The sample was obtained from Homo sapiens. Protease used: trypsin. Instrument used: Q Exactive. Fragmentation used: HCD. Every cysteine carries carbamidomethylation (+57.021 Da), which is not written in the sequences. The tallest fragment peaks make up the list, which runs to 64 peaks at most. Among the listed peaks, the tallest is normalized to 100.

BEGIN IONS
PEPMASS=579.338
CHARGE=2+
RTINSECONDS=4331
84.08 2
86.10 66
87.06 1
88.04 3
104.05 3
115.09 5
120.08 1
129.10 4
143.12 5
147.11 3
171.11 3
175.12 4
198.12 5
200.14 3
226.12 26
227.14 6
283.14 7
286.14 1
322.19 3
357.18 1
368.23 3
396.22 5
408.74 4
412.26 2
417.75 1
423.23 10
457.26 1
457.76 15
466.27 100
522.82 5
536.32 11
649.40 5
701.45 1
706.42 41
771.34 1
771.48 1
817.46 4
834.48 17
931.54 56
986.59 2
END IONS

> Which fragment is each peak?
175.12 y1
322.19 y2
423.23 y3
536.32 y4
649.40 y5
706.42 y6
834.48 y7
417.75 y7++
931.54 y8
466.27 y8++
522.82 y9++
227.14 b2
817.46 y7-NH3
408.74 y7-H2O++
457.26 y8-H2O++
457.76 y8-NH3++
143.12 int(GL-CO)
171.11 int(GL)
198.12 int(PQ-CO)
226.12 int(PQ)
283.14 int(PQG)
396.22 int(LPQG)
86.10 imm L/I
120.08 imm F

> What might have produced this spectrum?
- [Acetyl]-ALPQGLLTFR: very high